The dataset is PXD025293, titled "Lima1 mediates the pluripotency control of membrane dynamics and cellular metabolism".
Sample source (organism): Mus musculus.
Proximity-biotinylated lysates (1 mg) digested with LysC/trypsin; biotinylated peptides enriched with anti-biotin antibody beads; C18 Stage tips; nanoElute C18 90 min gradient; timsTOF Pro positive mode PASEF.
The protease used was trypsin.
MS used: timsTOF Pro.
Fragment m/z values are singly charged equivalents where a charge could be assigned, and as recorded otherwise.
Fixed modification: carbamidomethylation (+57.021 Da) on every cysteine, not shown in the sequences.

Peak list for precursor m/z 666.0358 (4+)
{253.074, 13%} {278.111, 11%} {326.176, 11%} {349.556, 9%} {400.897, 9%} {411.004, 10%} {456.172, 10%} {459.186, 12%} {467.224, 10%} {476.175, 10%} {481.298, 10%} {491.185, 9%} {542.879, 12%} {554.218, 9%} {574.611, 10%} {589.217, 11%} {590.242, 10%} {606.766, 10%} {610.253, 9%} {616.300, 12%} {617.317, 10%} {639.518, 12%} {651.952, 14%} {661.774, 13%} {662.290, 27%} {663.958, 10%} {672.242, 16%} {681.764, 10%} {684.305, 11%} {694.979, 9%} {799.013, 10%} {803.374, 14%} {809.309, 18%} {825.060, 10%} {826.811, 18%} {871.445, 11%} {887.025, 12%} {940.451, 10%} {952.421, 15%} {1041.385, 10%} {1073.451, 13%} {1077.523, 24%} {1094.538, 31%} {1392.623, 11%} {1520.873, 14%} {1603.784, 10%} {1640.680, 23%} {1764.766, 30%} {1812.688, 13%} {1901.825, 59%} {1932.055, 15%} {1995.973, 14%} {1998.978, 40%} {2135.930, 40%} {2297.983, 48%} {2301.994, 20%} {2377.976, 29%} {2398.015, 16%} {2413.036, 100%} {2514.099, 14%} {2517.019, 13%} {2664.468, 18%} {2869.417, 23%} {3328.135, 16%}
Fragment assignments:
  616.300 y10++
  661.774 precursor-NH3++++
  940.451 y8-NH3+
  1094.538 y9+
  1764.766 y14+
  1901.825 y15+
  2135.930 y17+
  2413.036 y19+
  2514.099 y20+
Putative peptide: M(+15.99)TNYSFHCNVCHHSGNTYFLR, probability 0.35; alternatively something unlisted, probability 0.65
Precursor neutral mass: 2660.114 Da